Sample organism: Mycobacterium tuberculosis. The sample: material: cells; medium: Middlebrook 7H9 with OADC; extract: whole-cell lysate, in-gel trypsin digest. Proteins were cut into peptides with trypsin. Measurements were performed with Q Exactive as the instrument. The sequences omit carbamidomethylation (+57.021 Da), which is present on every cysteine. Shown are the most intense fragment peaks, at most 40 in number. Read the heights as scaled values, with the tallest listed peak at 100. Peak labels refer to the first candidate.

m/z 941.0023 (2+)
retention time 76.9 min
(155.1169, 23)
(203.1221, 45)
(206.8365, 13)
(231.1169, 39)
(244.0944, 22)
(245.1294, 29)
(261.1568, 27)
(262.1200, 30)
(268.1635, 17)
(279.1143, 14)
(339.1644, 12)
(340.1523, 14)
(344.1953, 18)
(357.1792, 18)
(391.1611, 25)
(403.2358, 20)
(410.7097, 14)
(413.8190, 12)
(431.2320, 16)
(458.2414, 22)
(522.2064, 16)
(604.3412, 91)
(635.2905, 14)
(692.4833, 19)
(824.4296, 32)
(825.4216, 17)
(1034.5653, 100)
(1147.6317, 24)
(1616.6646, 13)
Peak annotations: 261.1568 y2+ +NK, 604.3412 y5+ +PFV, 824.4296 y7+ +GY, 1034.5653 y9+ +PL, 1147.6317 y10+ +L, 231.1169 b2+ +VM, 203.1221 a2+, 244.0944 internal NE, 245.1294 internal PF, 262.1200 internal FN, 268.1635 internal PLG, 279.1143 internal MF, 339.1644 internal NEL-H2O, 344.1953 internal PFV, 357.1792 internal NEL, 391.1611 internal FNE, 431.2320 internal PLGY, 458.2414 internal PFVN
Suggested sequence: VMFNELLPLGYPFVNK
Reliability: 90%
Bonds covered: 6 of 15; Protein match: DNA-directed RNA polymerase subunit beta' (rpoC, P9WGY7); Residues: 671-686; Protein's organism: Mycobacterium tuberculosis; Observed mass: 1879.990 Da; Stretches of unproven order: V1-M2, F3-L6, P8-L9, G10-Y11, P12-V14, N15-K16